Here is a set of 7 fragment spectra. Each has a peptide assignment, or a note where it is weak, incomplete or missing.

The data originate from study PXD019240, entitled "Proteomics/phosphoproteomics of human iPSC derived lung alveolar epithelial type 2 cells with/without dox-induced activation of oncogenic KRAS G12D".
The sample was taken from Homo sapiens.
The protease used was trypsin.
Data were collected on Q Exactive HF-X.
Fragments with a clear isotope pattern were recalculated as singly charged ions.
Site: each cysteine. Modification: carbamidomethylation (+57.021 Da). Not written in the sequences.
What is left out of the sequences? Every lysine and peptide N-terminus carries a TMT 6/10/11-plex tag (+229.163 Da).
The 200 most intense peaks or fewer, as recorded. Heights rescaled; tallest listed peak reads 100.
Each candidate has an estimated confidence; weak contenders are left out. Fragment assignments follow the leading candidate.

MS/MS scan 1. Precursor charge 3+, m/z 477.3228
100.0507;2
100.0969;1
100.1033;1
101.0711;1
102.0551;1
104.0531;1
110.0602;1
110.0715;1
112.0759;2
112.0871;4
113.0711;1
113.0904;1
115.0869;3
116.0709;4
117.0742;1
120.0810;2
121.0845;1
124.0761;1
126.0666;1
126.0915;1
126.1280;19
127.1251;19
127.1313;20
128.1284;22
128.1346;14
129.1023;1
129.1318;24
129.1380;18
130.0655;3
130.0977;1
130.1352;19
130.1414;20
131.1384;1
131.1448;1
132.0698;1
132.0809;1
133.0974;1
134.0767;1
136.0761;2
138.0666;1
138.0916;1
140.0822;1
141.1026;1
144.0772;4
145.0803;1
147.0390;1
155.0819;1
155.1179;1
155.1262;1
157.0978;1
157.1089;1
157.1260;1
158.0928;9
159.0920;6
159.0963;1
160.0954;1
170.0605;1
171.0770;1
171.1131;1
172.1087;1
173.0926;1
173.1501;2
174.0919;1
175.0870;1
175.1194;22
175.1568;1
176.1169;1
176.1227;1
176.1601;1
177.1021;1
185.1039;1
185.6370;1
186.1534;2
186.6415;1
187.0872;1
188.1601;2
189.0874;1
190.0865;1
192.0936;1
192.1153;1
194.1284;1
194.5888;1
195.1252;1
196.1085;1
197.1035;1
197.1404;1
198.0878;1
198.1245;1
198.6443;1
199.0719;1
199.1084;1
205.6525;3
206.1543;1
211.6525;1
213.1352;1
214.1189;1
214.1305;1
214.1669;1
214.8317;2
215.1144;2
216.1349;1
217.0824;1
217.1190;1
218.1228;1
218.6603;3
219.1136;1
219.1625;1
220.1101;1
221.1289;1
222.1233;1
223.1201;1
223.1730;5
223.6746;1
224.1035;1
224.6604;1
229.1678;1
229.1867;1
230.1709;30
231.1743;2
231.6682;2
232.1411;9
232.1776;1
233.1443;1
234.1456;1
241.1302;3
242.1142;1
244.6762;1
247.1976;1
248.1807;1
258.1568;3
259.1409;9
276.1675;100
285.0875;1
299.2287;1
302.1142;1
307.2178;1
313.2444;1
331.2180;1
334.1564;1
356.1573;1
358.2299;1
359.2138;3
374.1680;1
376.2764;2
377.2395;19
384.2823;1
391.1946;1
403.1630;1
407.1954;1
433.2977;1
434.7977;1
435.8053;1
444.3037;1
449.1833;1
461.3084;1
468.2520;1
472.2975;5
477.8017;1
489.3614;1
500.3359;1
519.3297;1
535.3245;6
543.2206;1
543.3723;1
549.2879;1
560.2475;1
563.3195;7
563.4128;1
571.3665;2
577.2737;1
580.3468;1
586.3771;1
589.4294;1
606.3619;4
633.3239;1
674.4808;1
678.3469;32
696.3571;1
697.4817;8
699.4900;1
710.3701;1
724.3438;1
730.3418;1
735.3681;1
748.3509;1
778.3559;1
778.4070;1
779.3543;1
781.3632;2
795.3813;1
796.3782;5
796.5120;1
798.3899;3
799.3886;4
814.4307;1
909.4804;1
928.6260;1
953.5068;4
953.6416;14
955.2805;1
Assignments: no ion series assigned
Match: no peptide assigned

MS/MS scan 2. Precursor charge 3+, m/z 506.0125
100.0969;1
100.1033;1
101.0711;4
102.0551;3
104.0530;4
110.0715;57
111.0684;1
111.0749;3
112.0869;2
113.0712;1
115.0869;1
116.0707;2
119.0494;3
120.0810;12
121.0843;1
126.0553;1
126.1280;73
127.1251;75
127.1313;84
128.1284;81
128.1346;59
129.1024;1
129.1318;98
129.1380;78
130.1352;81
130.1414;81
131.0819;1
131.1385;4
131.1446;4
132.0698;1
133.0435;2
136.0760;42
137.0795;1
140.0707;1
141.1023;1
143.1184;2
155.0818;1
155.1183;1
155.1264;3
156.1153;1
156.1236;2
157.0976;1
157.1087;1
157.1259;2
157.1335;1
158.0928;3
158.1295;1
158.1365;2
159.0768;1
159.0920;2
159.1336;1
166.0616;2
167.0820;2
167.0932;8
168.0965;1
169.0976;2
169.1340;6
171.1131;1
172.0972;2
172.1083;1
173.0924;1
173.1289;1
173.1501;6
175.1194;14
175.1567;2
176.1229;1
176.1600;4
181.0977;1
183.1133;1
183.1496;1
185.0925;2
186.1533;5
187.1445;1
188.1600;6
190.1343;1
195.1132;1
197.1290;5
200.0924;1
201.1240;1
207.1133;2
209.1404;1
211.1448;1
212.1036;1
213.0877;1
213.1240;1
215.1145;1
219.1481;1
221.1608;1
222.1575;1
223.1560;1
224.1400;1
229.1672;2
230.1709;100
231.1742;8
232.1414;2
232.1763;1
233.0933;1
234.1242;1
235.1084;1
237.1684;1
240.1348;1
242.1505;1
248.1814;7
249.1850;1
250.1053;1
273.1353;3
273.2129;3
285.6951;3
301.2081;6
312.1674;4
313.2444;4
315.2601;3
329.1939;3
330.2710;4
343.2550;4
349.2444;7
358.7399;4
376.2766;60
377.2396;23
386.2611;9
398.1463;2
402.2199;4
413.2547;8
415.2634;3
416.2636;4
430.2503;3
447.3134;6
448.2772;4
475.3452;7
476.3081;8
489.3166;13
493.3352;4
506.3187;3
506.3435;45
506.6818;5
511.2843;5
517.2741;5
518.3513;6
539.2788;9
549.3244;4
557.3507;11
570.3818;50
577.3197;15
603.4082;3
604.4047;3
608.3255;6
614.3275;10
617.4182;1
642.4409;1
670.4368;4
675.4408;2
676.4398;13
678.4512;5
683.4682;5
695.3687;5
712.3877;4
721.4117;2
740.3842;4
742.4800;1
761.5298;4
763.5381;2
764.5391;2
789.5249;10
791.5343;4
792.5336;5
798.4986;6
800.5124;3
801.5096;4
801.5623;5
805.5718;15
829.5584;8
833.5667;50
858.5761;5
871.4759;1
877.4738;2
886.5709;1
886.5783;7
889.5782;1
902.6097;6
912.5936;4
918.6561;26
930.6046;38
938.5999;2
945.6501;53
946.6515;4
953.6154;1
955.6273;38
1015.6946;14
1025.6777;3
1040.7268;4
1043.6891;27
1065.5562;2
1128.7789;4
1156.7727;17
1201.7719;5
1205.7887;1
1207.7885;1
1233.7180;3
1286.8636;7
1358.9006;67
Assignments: y(1) +K 376.28 | y(2)^2+ +P 237.17 | y(3) +P 570.38 | y(3)^2+ 285.70 | y(4) +I 683.47 | y(5) +K 1040.73 | b(1) +F 377.24 | b(2) +V 476.31 | b(3) +K 833.57 | a(1) 349.24 | a(3) 805.57 | F immonium 120.08 | intact tag 230.17 | reporter 126.13 | reporter 127.13 | reporter 127.13 | reporter 128.13 | reporter 128.13 | reporter 129.13 | reporter 129.14 | reporter 130.14 | reporter 130.14 | reporter 131.14 | reporter 131.14 | F immonium 13C 121.08 | intact tag 13C 231.17 | intact tag 13C2 232.18
Match: FVKIPPK
Confidence: good
Other candidates: none in contention

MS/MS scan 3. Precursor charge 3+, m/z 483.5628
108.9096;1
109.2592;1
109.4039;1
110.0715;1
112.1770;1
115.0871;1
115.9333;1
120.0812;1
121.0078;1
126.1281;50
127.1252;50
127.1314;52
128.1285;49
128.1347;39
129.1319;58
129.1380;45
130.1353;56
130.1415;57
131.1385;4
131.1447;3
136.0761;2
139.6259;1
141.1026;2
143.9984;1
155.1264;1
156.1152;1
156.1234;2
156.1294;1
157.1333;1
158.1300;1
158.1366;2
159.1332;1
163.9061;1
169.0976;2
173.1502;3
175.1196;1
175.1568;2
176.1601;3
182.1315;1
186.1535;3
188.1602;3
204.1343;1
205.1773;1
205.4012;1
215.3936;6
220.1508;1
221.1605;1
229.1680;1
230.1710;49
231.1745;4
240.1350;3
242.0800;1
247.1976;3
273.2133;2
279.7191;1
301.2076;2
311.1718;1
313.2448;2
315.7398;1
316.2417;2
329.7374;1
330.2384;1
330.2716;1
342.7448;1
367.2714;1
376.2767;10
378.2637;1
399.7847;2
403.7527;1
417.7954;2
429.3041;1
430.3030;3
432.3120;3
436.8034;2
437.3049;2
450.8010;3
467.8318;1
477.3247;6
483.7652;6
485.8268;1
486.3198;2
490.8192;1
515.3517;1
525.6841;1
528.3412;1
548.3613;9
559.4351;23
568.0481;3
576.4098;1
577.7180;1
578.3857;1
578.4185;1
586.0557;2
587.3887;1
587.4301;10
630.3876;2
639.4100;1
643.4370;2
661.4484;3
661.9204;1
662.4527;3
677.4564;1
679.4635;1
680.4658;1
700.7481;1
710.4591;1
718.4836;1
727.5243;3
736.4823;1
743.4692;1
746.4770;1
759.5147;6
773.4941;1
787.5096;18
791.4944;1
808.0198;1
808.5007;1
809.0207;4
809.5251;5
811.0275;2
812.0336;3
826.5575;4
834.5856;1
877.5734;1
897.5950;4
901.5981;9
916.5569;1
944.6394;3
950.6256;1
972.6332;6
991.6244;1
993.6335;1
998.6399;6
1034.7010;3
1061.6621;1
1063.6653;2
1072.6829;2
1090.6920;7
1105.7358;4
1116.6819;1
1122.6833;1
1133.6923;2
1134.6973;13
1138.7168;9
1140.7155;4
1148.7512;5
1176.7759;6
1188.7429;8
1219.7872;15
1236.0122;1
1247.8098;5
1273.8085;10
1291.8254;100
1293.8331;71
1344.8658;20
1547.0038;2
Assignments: no ion series assigned
Match: no reliable match

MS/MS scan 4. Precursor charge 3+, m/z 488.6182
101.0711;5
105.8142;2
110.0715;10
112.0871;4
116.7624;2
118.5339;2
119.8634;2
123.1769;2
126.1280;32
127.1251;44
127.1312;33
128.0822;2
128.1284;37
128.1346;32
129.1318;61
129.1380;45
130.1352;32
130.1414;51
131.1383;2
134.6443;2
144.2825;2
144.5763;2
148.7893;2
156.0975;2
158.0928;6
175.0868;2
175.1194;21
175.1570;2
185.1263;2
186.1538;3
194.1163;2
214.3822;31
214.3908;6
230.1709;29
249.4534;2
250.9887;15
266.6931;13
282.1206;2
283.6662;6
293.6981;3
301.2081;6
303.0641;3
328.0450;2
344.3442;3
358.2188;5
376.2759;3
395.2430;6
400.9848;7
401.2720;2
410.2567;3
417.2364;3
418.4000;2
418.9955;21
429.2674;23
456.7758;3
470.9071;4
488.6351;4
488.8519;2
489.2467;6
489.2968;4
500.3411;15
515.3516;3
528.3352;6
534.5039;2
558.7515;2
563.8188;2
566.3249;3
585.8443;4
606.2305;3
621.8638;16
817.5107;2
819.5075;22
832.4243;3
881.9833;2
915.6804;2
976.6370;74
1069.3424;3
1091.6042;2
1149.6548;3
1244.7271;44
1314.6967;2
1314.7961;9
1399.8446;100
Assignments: y(1) +R 175.12 | y(2)^2+ +K 266.69 | y(4)^2+ +QE 395.24 | b(1) +A 301.21 | b(2) +Q 429.27 | b(3) +V 528.34 | y(1)-NH3 158.09 | y(2)-NH3 515.35 | a(2) 401.27 | a(3) 500.34 | Q immonium 101.07 | R-NH3 immonium 112.09 | intact tag 230.17 | reporter 126.13 | reporter 127.13 | reporter 127.13 | reporter 128.13 | reporter 128.13 | reporter 129.13 | reporter 129.14 | reporter 130.14 | reporter 130.14 | reporter 131.14
Match: AQVM[Oxidation]QEKR
Confidence: good
Other candidates: none in contention

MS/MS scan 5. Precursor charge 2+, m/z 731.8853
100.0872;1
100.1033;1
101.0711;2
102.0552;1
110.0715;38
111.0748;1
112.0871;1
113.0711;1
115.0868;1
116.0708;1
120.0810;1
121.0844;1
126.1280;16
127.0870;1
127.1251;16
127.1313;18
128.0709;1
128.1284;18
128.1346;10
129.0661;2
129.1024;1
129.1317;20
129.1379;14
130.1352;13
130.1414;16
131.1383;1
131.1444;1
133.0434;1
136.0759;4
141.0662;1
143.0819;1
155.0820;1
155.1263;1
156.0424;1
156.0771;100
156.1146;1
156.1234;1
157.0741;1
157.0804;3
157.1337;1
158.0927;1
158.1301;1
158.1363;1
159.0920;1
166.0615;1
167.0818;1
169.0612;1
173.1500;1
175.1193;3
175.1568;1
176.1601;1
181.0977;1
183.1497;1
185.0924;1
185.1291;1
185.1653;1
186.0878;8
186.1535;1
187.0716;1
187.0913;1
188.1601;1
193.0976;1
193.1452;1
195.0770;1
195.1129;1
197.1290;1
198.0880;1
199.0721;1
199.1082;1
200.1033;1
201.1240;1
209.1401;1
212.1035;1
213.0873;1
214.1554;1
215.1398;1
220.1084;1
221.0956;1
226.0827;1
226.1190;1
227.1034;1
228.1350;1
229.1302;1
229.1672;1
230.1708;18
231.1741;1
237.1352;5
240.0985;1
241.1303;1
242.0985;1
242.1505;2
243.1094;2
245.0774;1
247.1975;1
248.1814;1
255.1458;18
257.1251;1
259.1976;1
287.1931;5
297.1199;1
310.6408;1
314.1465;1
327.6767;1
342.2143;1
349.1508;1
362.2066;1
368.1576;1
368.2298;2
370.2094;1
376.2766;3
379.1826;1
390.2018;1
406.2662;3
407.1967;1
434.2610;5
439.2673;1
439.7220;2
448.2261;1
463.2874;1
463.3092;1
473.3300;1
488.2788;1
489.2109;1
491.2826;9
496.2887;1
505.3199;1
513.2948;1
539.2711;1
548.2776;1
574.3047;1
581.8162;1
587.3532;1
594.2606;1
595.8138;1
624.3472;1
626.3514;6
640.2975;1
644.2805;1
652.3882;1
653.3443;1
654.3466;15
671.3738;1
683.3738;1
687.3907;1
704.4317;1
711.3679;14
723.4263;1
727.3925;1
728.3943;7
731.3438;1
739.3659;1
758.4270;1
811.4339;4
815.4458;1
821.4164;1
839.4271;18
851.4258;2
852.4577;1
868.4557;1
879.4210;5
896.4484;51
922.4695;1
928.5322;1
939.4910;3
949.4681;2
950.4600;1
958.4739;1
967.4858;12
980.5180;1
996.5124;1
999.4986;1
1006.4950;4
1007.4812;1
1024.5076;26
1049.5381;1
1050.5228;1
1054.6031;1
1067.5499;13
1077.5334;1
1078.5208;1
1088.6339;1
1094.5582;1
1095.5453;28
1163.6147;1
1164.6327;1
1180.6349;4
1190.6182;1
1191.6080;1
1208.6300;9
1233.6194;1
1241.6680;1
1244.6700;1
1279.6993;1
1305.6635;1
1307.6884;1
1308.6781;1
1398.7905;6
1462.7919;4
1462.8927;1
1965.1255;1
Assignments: no ion series assigned
Match: unknown

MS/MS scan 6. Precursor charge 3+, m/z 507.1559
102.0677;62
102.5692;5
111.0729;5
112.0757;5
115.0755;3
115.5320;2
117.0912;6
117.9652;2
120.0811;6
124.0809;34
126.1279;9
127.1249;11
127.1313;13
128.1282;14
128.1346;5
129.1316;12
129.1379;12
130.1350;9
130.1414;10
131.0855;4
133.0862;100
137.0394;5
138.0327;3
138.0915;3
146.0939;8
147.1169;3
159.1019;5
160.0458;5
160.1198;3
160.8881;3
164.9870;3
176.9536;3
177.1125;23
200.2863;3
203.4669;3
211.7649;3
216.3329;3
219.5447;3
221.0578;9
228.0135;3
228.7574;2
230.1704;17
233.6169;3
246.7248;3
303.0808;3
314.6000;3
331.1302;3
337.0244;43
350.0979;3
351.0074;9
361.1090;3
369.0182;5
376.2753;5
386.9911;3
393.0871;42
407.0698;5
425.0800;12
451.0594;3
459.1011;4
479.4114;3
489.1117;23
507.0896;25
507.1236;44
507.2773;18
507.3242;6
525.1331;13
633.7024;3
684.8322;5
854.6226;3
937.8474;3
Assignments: no ion series assigned
Match: no confident match

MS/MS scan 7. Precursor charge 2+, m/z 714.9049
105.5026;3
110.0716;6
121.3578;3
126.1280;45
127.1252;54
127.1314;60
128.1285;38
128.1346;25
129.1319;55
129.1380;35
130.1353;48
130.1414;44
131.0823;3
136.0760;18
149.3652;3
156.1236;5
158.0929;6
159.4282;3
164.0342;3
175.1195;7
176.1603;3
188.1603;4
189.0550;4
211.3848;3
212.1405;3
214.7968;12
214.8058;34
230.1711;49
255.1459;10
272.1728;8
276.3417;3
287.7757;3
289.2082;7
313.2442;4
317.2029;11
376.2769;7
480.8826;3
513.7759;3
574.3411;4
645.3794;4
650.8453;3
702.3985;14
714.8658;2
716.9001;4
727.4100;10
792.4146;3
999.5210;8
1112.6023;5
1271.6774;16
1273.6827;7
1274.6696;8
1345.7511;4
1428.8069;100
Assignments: y(1) +R 175.12 | y(2) +P 272.17 | y(7) 727.41 | y(11) 999.52 | y(12) +L 1112.60 | b(1) +S 317.20 | b(4) +LGS 574.34 | b(5) +A 645.38 | b(6) +G 702.40 | y(1)-NH3 158.09 | y(2)-NH3 255.15 | a(1) 289.21 | parent 1428.81 | intact tag 230.17 | reporter 126.13 | reporter 127.13 | reporter 127.13 | reporter 128.13 | reporter 128.13 | reporter 129.13 | reporter 129.14 | reporter 130.14 | reporter 130.14
Match: SLGSAGPSGTLPR
Confidence: good
Other candidates: none in contention